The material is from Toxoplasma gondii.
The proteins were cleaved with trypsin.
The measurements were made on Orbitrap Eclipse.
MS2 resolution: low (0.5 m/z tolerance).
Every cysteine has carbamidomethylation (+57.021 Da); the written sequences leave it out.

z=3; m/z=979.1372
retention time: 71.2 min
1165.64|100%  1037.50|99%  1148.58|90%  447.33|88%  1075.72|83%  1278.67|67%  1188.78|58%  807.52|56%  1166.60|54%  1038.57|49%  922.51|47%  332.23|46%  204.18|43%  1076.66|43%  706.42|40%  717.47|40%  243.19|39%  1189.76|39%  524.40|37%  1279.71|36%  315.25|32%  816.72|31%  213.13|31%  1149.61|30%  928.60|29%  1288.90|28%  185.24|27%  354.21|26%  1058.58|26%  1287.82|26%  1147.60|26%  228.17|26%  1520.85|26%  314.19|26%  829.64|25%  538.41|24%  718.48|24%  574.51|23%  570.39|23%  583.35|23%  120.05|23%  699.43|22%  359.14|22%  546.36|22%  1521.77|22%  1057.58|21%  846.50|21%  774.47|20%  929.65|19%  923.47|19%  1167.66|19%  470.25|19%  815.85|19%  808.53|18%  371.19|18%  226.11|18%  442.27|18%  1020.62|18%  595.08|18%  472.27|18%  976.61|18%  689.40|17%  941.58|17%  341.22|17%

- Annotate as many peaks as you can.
  y10 = 1165.64, y9 = 1037.50, y10-17 = 1148.58, y4 = 447.33, b10 = 1075.72, y11 = 1278.67, b11 = 1188.78, y7 = 807.52, y10 13C = 1166.60, y9 13C = 1038.57, y8 = 922.51, y3 = 332.23, y2 = 204.18, b10 13C = 1076.66, y6 = 706.42, b6 = 717.47, b11 13C = 1189.76, y11 13C = 1279.71, y3-17 = 315.25, b2 = 213.13, y10-17 13C = 1149.61, b9 = 928.60, a2 = 185.24, b10-17 = 1058.58, b12 = 1287.82, y10-18 = 1147.60, y13 = 1520.85, b3 or y3-18 = 314.19, b15^2 = 829.64, b10^2 = 538.41, b6 13C = 718.48, b5 = 570.39, y10^2 = 583.35, immonium F = 120.05, b6-18 or b13-18^2 = 699.43, y5 = 546.36, y13 13C = 1521.77, b10-18 = 1057.58, b7 = 774.47, b9 13C = 929.65, y8 13C = 923.47, y7 13C = 808.53, b4 = 442.27, b11^2 = 595.08, y6-17 = 689.40

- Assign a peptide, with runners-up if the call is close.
  VITQQM[+15.9949]GPGFIVQNQIQDDTCVDQGK [firm, 99%]

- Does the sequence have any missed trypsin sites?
  The peptide contains none.

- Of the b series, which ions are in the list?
  b2, b4, b5, b6, b7, b9, b10, b11, b12 and b15.

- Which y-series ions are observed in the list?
  y2, y3, y4, y5, y6, y7, y8, y9, y10, y11 and y13.